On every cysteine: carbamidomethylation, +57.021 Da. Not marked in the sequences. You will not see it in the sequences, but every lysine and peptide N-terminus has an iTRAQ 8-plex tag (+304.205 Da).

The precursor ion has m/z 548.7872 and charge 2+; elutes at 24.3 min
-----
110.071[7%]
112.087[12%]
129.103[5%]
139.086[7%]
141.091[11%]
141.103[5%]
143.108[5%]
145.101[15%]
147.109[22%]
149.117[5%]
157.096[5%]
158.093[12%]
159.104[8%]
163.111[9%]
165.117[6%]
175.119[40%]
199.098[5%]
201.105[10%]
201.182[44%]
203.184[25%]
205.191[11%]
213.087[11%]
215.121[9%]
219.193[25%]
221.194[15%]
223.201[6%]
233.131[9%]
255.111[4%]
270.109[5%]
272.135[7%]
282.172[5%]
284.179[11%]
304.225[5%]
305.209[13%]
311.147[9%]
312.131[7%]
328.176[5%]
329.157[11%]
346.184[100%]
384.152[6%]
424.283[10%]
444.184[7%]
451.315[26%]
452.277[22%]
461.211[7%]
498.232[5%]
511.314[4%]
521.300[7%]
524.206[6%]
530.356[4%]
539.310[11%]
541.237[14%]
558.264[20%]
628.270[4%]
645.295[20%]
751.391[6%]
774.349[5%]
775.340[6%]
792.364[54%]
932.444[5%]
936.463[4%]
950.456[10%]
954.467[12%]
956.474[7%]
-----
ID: FSPDGNR (0.99)
Mods: only the fixed ones | Chemical formula: C40[13C]7H73N14[15N]O15 | Calculated monoisotopic mass: 1095.5616 Da | Error: -1.6 ppm | Intensity explained: 40% | Backbone bonds with an ion: 5 of 6 | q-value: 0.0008 | Measured neutral mass: 1095.560 Da
Identified fragments:
-----
110.071[7%] ?
112.087[12%] R-NH3 immonium
129.103[5%] ?
139.086[7%] ?
141.091[11%] ?
141.103[5%] ?
143.108[5%] ?
145.101[15%] ?
147.109[22%] ?
149.117[5%] ?
157.096[5%] ?
158.093[12%] y1-NH3
159.104[8%] ?
163.111[9%] ?
165.117[6%] ?
175.119[40%] y1
199.098[5%] ?
201.105[10%] ?
201.182[44%] ?
203.184[25%] ?
205.191[11%] ?
213.087[11%] ?
215.121[9%] ?
219.193[25%] ?
221.194[15%] ?
223.201[6%] ?
233.131[9%] ?
255.111[4%] ?
270.109[5%] internal-PDG
272.135[7%] y2-NH3
282.172[5%] ?
284.179[11%] ?
304.225[5%] ?
305.209[13%] ?
311.147[9%] ?
312.131[7%] ?
328.176[5%] ?
329.157[11%] y3-NH3
346.184[100%] y3
384.152[6%] internal-PDGN
424.283[10%] a1
444.184[7%] y4-NH3
451.315[26%] ?
452.277[22%] b1
461.211[7%] y4
498.232[5%] ?
511.314[4%] a2
521.300[7%] b2-H2O
524.206[6%] ?
530.356[4%] ?
539.310[11%] b2
541.237[14%] y5-NH3
558.264[20%] y5
628.270[4%] y6-NH3
645.295[20%] y6
751.391[6%] b4
774.349[5%] ?
775.340[6%] ?
792.364[54%] ?
932.444[5%] ?
936.463[4%] ?
950.456[10%] ?
954.467[12%] ?
956.474[7%] ?
-----

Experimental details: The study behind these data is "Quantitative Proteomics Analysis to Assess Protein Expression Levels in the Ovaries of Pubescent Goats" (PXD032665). Source organism: Capra hircus. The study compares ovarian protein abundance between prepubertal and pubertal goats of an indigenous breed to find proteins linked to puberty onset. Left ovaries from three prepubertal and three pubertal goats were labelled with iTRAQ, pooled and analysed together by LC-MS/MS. Conditions of this sample: strain: Anhui white goat; material: ovary; itraq mix: prepubertal and pubertal ovaries. Proteolysis: trypsin. Which instrument? Q Exactive HF.